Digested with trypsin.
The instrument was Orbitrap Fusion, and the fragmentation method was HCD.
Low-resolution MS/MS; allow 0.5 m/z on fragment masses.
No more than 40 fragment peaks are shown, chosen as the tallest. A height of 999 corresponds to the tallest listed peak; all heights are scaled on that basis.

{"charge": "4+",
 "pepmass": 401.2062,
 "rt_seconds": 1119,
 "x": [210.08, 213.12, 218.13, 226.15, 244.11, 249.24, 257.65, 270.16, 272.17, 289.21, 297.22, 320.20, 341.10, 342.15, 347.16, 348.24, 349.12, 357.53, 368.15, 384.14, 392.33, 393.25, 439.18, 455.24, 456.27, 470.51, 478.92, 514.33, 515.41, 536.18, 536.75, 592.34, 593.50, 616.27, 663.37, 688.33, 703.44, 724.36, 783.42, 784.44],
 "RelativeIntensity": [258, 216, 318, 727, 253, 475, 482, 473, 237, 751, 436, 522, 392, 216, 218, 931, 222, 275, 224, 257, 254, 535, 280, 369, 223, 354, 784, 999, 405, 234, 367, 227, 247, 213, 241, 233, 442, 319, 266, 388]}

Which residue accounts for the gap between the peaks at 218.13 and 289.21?
With a residue mass of 71.04, alanine (A) matches the gap of 71.08.

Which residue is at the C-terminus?
K (lysine).

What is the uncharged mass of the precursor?
Applying (m/z − 1.00728) × 4 yields 1600.796 Da.

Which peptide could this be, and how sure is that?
{"QVHPDKNPGDPQAAK": 0.99}

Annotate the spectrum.
- y2, 218.13
- y3, 289.21
- y5, 514.33
- y8, 783.42
- y8 2+, 392.33
- b11 2+, 593.50
- y3-NH3, 272.17
- b2-H2O, 210.08
- b3-H2O, 347.16
- b6-NH3 or y13 2+, 688.33
- y5 13C, 515.41

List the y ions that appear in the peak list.
y2, y3, y5 and y8.

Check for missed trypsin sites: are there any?
Missed cleavage count: 1; located after K6.

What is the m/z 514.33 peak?
m/z: 514.33 | Ion: y5 | Description: the last 5 residues (PQAAK), charge 1+